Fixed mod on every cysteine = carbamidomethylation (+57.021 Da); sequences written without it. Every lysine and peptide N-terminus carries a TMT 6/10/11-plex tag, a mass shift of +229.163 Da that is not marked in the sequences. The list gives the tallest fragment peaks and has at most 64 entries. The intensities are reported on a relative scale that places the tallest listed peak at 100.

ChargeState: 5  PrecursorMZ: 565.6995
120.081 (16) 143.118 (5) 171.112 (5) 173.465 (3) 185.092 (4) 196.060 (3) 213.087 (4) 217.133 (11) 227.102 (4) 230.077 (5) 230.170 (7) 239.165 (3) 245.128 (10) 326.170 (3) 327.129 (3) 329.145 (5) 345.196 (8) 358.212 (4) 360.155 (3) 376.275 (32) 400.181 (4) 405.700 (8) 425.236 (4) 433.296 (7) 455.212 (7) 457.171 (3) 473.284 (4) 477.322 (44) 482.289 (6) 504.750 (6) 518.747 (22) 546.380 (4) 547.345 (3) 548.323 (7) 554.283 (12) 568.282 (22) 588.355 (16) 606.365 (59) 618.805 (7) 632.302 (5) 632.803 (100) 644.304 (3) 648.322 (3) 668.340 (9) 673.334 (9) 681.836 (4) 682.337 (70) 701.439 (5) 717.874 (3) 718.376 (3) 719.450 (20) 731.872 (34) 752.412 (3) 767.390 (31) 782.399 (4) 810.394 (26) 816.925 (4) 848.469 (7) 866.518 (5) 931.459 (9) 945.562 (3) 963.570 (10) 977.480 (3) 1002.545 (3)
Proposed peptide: N[Deamidated]AQEHPEVEVVAVNDPFIETK
Confidence in the match: confident, 98%
Runners-up: none
Chemical formula: C120[13C]8H200N28[15N]2O41 | Bonds covered: 16 of 20 | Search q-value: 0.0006 | Species: Chaetomium thermophilum | Measured neutral mass: 2823.461 Da
Ion assignments:
120.081 (16) [Imm-F] 143.118 (5) [internal VA-CO] 171.112 (5) [internal VA] 173.465 (3) [?] 185.092 (4) [internal DP-CO] 196.060 (3) [?] 213.087 (4) [internal DP] 217.133 (11) [internal PF-CO] 227.102 (4) [internal PE] 230.077 (5) [internal ND] 230.170 (7) [intact tag] 239.165 (3) [y2++] 245.128 (10) [internal PF] 326.170 (3) [internal PEV] 327.129 (3) [internal NDP] 329.145 (5) [internal AQE] 345.196 (8) [b1] 358.212 (4) [internal PFI] 360.155 (3) [internal DPF] 376.275 (32) [y1] 400.181 (4) [internal AVND] 405.700 (8) [b5++] 425.236 (4) [?] 433.296 (7) [?] 455.212 (7) [internal PEVE] 457.171 (3) [?] 473.284 (4) [y6-H2O++] 477.322 (44) [y2] 482.289 (6) [y6++] 504.750 (6) [?] 518.747 (22) [b7++] 546.380 (4) [?] 547.345 (3) [?] 548.323 (7) [?] 554.283 (12) [internal PEVEV] 568.282 (22) [b8++] 588.355 (16) [y3-H2O] 606.365 (59) [y3] 618.805 (7) [?] 632.302 (5) [?] 632.803 (100) [b9++] 644.304 (3) [?] 648.322 (3) [?] 668.340 (9) [?] 673.334 (9) [b4] 681.836 (4) [?] 682.337 (70) [b10++] 701.439 (5) [y4-H2O] 717.874 (3) [?] 718.376 (3) [?] 719.450 (20) [y4] 731.872 (34) [b11++] 752.412 (3) [?] 767.390 (31) [b12++] 782.399 (4) [a5] 810.394 (26) [b5] 816.925 (4) [b13++] 848.469 (7) [?] 866.518 (5) [y5] 931.459 (9) [b15++] 945.562 (3) [y6-H2O] 963.570 (10) [y6] 977.480 (3) [?] 1002.545 (3) [?]

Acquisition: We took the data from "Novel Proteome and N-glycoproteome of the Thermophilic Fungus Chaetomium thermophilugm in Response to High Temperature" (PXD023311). The sample was prepared from Thermochaetoides thermophila. The sample: strain: CGMCC 3.17990; material: mycelium; medium: CCM medium; time: 3 days growth; temperature: 30, 50 and 55 °C mixed in one TMT set; fraction: 3. Proteolysis was carried out with trypsin. Instrument: Q Exactive Plus (fragmentation by HCD).